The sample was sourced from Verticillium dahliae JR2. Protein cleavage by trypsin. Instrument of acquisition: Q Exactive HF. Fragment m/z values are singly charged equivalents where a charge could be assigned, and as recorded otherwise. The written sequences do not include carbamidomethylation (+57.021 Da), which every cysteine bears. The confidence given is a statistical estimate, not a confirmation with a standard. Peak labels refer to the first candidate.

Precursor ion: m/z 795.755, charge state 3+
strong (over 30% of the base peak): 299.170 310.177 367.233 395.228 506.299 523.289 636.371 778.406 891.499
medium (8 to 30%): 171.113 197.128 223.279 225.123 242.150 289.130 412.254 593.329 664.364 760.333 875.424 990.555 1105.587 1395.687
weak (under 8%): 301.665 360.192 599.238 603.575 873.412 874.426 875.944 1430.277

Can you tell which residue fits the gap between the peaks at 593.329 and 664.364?
The residue matching the gap of 71.035 is alanine (A), residue mass 71.037.

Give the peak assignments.
m/z 310.18: y2
m/z 506.30: y4
m/z 593.33: y5
m/z 664.36: y6
m/z 778.41: y7
m/z 891.50: y8
m/z 990.56: y9
m/z 1105.59: y10
m/z 225.12: b2
m/z 395.23: b4
m/z 523.29: b5
m/z 636.37: b6
m/z 1395.69: b12
m/z 197.13: a2
m/z 367.23: a4
m/z 171.11: internal LG
m/z 242.15: internal LQ
m/z 289.13: internal CK
m/z 299.17: internal GLQ
m/z 360.19: internal PVY
m/z 412.25: internal LGLQ

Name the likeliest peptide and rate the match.
(pyro)-QLGLQLIENCKDVLNASPVYK
Conf.: 99%

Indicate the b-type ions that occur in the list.
b2, b4, b5, b6 and b12.

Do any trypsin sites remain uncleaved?
1 found, after K11.